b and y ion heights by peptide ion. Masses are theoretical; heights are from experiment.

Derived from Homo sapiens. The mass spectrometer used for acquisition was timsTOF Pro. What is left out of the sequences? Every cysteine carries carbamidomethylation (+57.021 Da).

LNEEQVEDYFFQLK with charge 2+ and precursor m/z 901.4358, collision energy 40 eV
614.278=80.0 [b5]
682.392=56.9 [y5]
842.389=100.0 [b7]
1089.525=15.4 [y8]
1188.594=67.7 [y9]

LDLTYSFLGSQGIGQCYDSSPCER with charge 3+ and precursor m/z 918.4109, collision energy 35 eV
229.118=98.0 [b2]
561.245=51.6 [y4]
587.219=100.0 [y9²⁺]
648.277=31.0 [y5]
679.759=78.7 [y11²⁺]
693.345=55.5 [b6]
735.309=61.3 [y6]
840.414=51.0 [b7]
850.336=43.9 [y7]
900.867=56.8 [y16²⁺]
953.498=56.2 [b8]
957.409=49.7 [y17²⁺]
1010.519=40.6 [b9]
1013.399=46.5 [y8]
1155.991=61.3 [y20²⁺]
1173.430=27.1 [y9]
1206.515=34.2 [y21²⁺]
1301.489=50.3 [y10]
1358.510=45.8 [y11]

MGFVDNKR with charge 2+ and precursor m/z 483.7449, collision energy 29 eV
303.214=75.3 [y2]
336.138=26.2 [b3]
417.257=26.8 [y3]
532.284=100.0 [y4]
631.352=76.5 [y5]
778.421=39.9 [y6]
835.442=86.9 [y7]

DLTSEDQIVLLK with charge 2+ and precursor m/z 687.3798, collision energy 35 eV
373.281=71.9 [y3]
472.349=55.4 [y4]
585.433=26.6 [y5]
661.268=48.2 [b6]
713.492=48.2 [y6]
828.519=54.0 [y7]
902.410=88.5 [b8]
957.562=100.0 [y8]
1044.594=43.2 [y9]
1145.641=17.3 [y10]